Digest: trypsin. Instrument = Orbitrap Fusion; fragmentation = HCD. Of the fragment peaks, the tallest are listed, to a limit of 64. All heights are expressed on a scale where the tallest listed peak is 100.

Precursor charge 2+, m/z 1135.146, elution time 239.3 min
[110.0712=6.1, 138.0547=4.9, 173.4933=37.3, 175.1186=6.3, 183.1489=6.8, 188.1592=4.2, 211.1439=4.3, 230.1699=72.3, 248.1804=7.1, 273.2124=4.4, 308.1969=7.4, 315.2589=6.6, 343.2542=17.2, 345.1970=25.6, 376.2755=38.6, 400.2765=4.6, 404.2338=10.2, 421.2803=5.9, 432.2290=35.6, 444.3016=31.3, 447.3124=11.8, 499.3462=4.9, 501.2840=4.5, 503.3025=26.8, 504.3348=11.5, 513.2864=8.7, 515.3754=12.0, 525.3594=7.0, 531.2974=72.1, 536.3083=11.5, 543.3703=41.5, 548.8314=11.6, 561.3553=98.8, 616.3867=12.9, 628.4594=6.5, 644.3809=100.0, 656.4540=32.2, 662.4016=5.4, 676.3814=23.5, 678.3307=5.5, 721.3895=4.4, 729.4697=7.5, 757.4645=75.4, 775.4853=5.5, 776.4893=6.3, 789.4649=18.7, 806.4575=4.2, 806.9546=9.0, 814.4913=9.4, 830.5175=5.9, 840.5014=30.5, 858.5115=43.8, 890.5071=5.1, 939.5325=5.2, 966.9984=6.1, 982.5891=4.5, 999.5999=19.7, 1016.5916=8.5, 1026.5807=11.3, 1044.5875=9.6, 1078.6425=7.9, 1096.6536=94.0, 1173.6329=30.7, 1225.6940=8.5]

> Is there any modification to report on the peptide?
Yes, it bears a TMT 6/10/11-plex tag on the N-terminus and a TMT 6/10/11-plex tag on K17.

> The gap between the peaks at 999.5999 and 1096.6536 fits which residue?
The step is 97.0537; proline (P) has residue mass 97.0528 and matches it.

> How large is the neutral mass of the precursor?
Neutral mass: 2268.277 Da; formula: (m/z − 1.00728) × 2.

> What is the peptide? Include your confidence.
- (+229.16)-DSVLLTWEPPIIDGGAK(+229.16) - 99%

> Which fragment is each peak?
183.15 int PI-CO, 211.14 int PI, 230.17 whole tag, 308.20 int PPI, 345.20 b1, 376.28 y1, 404.23 a2, 421.28 int PPII, 432.23 b2, 447.31 y2, 503.30 a3, 504.33 y3, 513.29 b3-H2O, 531.30 b3, 536.31 int PPIID, 548.83 y9²⁺, 561.36 y4, 616.39 a4, 644.38 b4, 676.38 y5, 729.47 a5, 757.46 b5, 789.46 y6, 830.52 a6, 840.50 b6-H2O, 858.51 b6, 999.60 y8, 1016.59 a7, 1026.58 b7-H2O, 1044.59 b7, 1078.64 y9-H2O, 1096.65 y9, 1173.63 b8, 1225.69 y10
Probable co-eluting peptide: (+229.16)-LTVLPPELGNLDLTGQK(+229.16), charge 2, m/z 1133.68; its peaks: 444.30 b2, 543.37 b3, 656.45 b4, 662.40 y4, 775.49 y5, 890.51 y6